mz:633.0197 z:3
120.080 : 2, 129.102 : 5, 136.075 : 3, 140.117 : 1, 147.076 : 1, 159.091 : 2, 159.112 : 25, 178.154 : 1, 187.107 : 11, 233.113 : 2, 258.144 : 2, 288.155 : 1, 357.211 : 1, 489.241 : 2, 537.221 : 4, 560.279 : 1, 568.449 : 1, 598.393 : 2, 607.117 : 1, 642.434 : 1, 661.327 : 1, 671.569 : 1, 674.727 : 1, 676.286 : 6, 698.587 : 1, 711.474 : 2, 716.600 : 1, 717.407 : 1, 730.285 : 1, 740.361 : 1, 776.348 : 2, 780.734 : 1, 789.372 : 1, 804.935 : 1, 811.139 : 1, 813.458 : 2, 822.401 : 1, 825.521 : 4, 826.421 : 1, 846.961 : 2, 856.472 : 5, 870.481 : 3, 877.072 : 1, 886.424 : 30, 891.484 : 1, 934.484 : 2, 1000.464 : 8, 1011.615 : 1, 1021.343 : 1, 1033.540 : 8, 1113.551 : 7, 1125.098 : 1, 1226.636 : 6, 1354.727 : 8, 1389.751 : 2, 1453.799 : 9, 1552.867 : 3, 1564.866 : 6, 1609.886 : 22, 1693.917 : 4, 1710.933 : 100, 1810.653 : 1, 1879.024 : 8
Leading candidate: SVTGVVKILNPLDREEQ 99%
Mods: none
Explained intensity: 73%
Protein match: FAT atypical cadherin 1 (FAT1, A0A3Q1M5W5)
Organism: Bos taurus
Precursor neutral mass: 1896.037 Da
Order not fixed by the main ion series: S1-V2, D13-E16
Annotation: 147.08 (y1); 159.11 (a2); 187.11 (b2); 258.14 (int VTG); 288.16 (b3); 357.21 (int VTGV); 676.29 (y5); 740.36 (int PLDREE); 789.37 (y6); 846.96 (y15-H2O²⁺); 886.42 (y7); 1000.46 (y8); 1011.62 (b10); 1113.55 (y9); 1226.64 (y10); 1354.73 (y11); 1453.80 (y12); 1552.87 (y13); 1609.89 (y14); 1693.92 (y15-NH3); 1710.93 (y15)
Likely interfering peptide: DTTVKFEIWDTAGQER (3+), giving 489.24 (y4); 560.28 (y5); 661.33 (y6); 776.35 (y7); 934.48 (b8)

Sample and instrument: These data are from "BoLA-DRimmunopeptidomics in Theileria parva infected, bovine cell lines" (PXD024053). Organism(s): Bos taurus. Sample preparation did not include digestion with a protease.